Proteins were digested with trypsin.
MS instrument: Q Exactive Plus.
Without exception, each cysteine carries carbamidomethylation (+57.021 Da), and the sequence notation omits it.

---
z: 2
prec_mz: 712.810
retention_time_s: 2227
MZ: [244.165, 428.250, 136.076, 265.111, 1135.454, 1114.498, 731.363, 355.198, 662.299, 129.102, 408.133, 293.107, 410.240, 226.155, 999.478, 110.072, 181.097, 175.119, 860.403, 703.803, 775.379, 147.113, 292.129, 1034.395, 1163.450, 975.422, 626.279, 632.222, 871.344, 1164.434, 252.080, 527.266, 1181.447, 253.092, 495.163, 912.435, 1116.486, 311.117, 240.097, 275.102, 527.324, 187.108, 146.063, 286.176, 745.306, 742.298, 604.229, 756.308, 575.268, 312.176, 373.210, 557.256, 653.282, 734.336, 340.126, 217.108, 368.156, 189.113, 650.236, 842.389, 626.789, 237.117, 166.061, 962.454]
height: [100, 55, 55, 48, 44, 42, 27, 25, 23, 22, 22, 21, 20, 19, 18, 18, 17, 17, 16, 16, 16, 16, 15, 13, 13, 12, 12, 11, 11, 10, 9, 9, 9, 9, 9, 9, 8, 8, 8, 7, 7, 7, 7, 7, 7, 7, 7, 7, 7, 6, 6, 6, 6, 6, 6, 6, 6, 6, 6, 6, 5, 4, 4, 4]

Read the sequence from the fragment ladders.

The neutral mass calculated from the precursor m/z 712.810 and charge 2+ is 1423.605 Da.

y series read C-terminus first; origin at water plus a proton (19.018):
y1 147.113: +128.095 = K
y2 244.165: +97.052 = P
y3 373.210: +129.045 = E
y5 575.268: +202.058 = possibly A + M, or D + S (order not shown)
y6 662.299: +87.031 = S
y7 775.379: +113.080 = L/I
y8 912.435: +137.056 = H
y9 999.478: +87.043 = S
y10 1114.498: +115.020 = D
Going from the last y ion to the whole peptide (MH+): 310.11 = possibly F + Y, or M(+15.99) + Y (order not shown)

Reading from the N-terminal end, the b series starts at a proton (1.007):
b2 311.117: +310.110 = possibly M(+15.99) + Y (order not shown)
b? 650.236: +339.119 = an unassigned stretch
b? 1181.447: +531.211 = an unassigned stretch
Interval from the last b ion to the full peptide (MH+ less H2O): 225.16 = possibly K + P (order not shown)

Sequence with mass gaps: <310.110>DSHLS<202.058>EPK. Leu and Ile weigh the same, so both are written L.

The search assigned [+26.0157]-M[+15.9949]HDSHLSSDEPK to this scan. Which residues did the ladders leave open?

[+26.0157]-M[+15.9949]H weighs 310.110, for the gap of 310.110.
SD weighs 202.059, for the gap of 202.058.
Whole peptide: calculated 1423.604 Da, measured 1423.605.

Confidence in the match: high, 90%
Fragment annotation:
ion	m/z
y1	147.113
y2	244.165
y3	373.210
y5	575.268
y6	662.299
y7	775.379
y8	912.435
y9	999.478
y10	1114.498
y11 2+	626.279
b2	311.117
b5	650.236
b10	1181.447
y1-H2O	129.102
y2-H2O	226.155
y3-H2O	355.198
y5-H2O	557.256
b2-H2O	293.107
b3-H2O	408.133
b4-H2O	495.163
b5-H2O	632.222
b6-H2O	745.306
b9-H2O	1034.395
b10-H2O	1163.450
a1	146.063
precursor-H2O 2+	703.803
int(HD)	253.092
int(HDS)	340.126
H immonium	110.072